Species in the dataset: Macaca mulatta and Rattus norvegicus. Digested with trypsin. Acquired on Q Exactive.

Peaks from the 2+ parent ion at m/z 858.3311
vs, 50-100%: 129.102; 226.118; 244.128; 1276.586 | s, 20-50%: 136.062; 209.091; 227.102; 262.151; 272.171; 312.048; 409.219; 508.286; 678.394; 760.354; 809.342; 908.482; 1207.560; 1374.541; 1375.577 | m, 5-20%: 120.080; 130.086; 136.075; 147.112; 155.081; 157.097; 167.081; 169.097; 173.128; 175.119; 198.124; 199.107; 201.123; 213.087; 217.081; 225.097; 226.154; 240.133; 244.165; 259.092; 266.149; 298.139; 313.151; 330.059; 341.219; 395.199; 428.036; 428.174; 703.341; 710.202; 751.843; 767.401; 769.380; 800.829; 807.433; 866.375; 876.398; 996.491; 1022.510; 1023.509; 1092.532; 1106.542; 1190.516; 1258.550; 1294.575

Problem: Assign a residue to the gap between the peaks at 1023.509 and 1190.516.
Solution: For a gap of 167.007, the match is serine (S) with phosphorylation, with residue mass 166.998.

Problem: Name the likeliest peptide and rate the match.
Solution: DKS(+79.97)DS(+79.97)DTEGLVFSR (prob. 0.99)

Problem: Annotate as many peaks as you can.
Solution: F immonium = 120.080 | y1 = 175.119 | internal DT = 217.081 | b2-H2O = 226.118 | b2-NH3 = 227.102 | b2 = 244.128 | y2 = 262.151 | b3-H3PO4 = 313.151 | y3 = 409.219 | b4-H3PO4 = 428.174 | y4 = 508.286 | y6 = 678.394 | b6-H3PO4 = 710.202 | y7 = 807.433 | precursor-H3PO4^2 = 809.342 | y8 = 908.482 | y9 = 1023.509 | y10-H3PO4 = 1092.532 | y10 = 1190.516 | y11-H3PO4 = 1207.560 | y12-H3PO4 = 1374.541

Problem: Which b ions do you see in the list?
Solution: b2.